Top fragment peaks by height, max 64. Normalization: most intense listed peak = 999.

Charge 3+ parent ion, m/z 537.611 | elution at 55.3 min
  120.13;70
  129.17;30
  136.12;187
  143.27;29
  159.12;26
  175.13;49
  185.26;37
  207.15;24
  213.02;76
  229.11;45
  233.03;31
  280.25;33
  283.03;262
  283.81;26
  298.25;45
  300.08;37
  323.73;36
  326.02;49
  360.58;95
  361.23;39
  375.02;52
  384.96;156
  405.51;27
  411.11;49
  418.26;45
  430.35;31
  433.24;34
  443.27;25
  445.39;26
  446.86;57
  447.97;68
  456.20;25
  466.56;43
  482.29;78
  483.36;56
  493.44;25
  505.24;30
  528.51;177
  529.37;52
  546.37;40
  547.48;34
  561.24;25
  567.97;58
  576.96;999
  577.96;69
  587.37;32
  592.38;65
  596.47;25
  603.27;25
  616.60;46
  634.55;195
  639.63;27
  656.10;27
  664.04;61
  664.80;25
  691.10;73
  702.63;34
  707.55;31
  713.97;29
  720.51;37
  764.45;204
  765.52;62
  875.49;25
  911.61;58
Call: ETIDPYGDIYIRR (confidence 0.99)
Mods: none | Chemical formula: C72H111N19O23 | Matched intensity: 42% | Precursor neutral mass: 1609.811 Da | Order taken from the database: E1-I3, Y6-G7, I9-R12
Marked peaks:
  120.13;70 ?
  129.17;30 ?
  136.12;187 immonium Y
  143.27;29 ?
  159.12;26 ?
  175.13;49 y1
  185.26;37 ?
  207.15;24 ?
  213.02;76 ?
  229.11;45 ?
  233.03;31 ?
  280.25;33 ?
  283.03;262 ?
  283.81;26 ?
  298.25;45 ?
  300.08;37 ?
  323.73;36 ?
  326.02;49 ?
  360.58;95 b6^2+ or y5^2+
  361.23;39 ?
  375.02;52 ?
  384.96;156 y9^3+
  405.51;27 ?
  411.11;49 ?
  418.26;45 y6^2+
  430.35;31 ?
  433.24;34 ?
  443.27;25 ?
  445.39;26 ?
  446.86;57 ?
  447.97;68 ?
  456.20;25 ?
  466.56;43 ?
  482.29;78 ?
  483.36;56 ?
  493.44;25 ?
  505.24;30 ?
  528.51;177 y8^2+
  529.37;52 ?
  546.37;40 ?
  547.48;34 ?
  561.24;25 ?
  567.97;58 ?
  576.96;999 y9^2+
  577.96;69 ?
  587.37;32 ?
  592.38;65 ?
  596.47;25 ?
  603.27;25 ?
  616.60;46 ?
  634.55;195 y10^2+
  639.63;27 ?
  656.10;27 ?
  664.04;61 ?
  664.80;25 ?
  691.10;73 ?
  702.63;34 ?
  707.55;31 ?
  713.97;29 ?
  720.51;37 y5
  764.45;204 ?
  765.52;62 ?
  875.49;25 ?
  911.61;58 ?

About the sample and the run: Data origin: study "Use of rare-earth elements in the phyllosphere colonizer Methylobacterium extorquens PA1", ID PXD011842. Sample organism: Methylorubrum extorquens PA1. Experimental condition: strain: PA1; material: bacterial cells. Proteins were subjected to digestion with trypsin. Data were collected with HCD fragmentation on Orbitrap Fusion. Fragment m/z values are accurate only to about 0.5.